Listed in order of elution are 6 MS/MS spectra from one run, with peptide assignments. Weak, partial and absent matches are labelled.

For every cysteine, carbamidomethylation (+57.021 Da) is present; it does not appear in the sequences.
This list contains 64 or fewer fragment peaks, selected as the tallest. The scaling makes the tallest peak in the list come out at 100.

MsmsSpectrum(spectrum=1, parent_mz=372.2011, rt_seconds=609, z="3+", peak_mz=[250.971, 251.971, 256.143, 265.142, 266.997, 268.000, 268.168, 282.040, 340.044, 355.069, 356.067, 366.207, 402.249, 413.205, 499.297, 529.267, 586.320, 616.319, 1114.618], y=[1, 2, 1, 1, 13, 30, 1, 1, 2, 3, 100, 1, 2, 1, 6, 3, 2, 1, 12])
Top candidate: RKEDSPNLR [probable]
Chemical formula: C45H79N17O16
Matched intensity: 10%
Measured neutral mass: 1113.581 Da
Residues the ladder does not order: R1-D4, N7-R9
Fragment matches: {"256.143": "b4-H2O++", "265.142": "b4++", "268.168": "b2-NH3", "366.207": "parent-H2O+++", "402.249": "y3", "499.297": "y4", "529.267": "b4", "586.320": "y5", "616.319": "b5"}

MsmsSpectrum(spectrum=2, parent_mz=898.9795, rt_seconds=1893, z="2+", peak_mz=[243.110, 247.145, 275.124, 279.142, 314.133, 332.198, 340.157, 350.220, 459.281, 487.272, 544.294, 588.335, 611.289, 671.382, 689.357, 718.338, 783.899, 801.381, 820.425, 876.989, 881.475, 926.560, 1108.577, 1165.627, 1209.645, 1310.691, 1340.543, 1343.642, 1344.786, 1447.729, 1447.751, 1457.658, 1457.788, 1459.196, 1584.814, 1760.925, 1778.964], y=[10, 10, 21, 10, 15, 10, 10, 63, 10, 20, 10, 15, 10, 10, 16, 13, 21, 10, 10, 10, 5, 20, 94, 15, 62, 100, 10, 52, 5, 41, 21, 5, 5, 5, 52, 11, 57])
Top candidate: VIHHTTPVTSLYCLR [probable]
Chemical formula: C80H129N23O22S
Matched intensity: 64%
Measured neutral mass: 1795.944 Da
Residues the ladder does not order: V1-I2, P7-L11, Y12-R15
Fragment matches: {"275.124": "internal-HH", "332.198": "b3-H2O", "340.157": "internal-HTT", "350.220": "b3", "459.281": "a4", "487.272": "b4", "588.335": "b5", "611.289": "y4", "671.382": "b6-H2O", "689.357": "b6", "783.899": "y13-H2O++", "1108.577": "y9", "1209.645": "y10", "1310.691": "y11", "1447.729": "y12", "1584.814": "y13"}

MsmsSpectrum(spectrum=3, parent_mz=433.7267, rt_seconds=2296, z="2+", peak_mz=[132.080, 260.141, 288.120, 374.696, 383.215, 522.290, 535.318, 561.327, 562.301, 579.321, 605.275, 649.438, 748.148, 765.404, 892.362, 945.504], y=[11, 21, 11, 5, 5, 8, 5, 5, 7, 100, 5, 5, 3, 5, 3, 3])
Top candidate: TWGTVFR [favoured]
Measured neutral mass: 865.439 Da
Fragment matches: {"260.141": "a2", "374.696": "y6-NH3++", "383.215": "y6++", "522.290": "y4", "561.327": "y5-H2O", "562.301": "y5-NH3", "579.321": "y5", "765.404": "y6"}

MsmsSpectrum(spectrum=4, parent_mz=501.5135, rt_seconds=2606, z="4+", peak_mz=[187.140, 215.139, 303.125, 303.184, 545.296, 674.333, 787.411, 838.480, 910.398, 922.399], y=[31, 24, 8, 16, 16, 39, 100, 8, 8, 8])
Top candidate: NLKSLERCQSLEEIQR [probable]
Chemical formula: C82H143N27O29S
Matched intensity: 66%
Measured neutral mass: 2002.025 Da
Residues the ladder does not order: N1-S10, E13-I14, Q15-R16
Fragment matches: {"303.184": "y2", "545.296": "y4", "674.333": "y5", "787.411": "y6"}

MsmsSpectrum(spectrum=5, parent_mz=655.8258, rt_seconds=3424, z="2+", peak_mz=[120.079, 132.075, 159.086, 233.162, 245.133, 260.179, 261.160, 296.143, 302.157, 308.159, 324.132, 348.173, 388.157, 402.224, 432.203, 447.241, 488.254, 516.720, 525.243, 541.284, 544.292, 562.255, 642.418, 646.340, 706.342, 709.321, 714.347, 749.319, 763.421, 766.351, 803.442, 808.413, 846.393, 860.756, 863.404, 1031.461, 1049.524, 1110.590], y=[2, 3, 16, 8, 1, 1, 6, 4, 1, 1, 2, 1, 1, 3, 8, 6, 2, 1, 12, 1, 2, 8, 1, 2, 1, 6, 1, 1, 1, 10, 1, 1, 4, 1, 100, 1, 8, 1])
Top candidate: FLWPGFGENSR as its M+1 isotope [probable]
Chemical formula: C62H84N16O16
Matched intensity: 74%
Measured neutral mass: 1309.637 Da (M+1 peak)
Residues the ladder does not order: F1-L2, G7-R11
Fragment matches: {"120.079": "Imm-F", "233.162": "a2", "261.160": "b2", "432.203": "y8++", "447.241": "b3", "516.720": "y9-NH3++", "525.243": "y9++", "544.292": "b4", "562.255": "y5", "709.321": "y6", "749.319": "y7-NH3", "766.351": "y7", "846.393": "y8-NH3", "863.404": "y8", "1031.461": "b9-NH3"}

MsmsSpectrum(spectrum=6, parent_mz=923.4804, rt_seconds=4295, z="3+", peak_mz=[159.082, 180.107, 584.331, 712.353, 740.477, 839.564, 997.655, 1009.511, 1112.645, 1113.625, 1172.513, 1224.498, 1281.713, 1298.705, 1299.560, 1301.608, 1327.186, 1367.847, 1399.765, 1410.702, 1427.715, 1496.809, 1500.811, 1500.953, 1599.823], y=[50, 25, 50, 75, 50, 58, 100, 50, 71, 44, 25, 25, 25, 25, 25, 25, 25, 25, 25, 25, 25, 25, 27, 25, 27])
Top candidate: WQGLVQPEACVTTWDTGVPLELLR [probable]
Chemical formula: C125H194N32O37S
Matched intensity: 51%
Measured neutral mass: 2767.419 Da
Residues the ladder does not order: W1-V5, P7-A9, D15-G17, P19-R24
Fragment matches: {"584.331": "b5", "712.353": "b6", "740.477": "y6", "839.564": "y7", "1009.511": "b9", "1112.645": "y10", "1281.713": "y11-NH3", "1298.705": "y11", "1399.765": "y12", "1500.811": "y13", "1599.823": "y14"}

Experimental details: Protease: trypsin.